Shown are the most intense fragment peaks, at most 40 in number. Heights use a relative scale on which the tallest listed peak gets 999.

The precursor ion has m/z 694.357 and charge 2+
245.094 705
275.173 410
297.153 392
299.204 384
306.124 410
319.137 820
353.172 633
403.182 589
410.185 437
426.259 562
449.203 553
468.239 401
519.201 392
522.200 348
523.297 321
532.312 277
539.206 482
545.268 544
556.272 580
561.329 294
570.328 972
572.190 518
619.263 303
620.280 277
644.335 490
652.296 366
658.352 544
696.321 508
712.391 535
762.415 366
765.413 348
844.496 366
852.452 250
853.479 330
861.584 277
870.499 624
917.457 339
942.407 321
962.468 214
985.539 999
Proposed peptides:
* VGPGAYVLIDPSAE, 0.85
Taxon: Caulobacter vibrioides; Precursor neutral mass: 1386.699 Da
Matched peaks: b(10) (985.539), b(9) (870.499), y(4) (403.182), b(6) (545.268), b(7) (644.335), y(3) (306.124)

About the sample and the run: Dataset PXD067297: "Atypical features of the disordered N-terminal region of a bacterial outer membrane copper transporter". The sample comes from Caulobacter vibrioides NA1000. The sample was digested using trypsin. Instrument used: timsTOF Pro.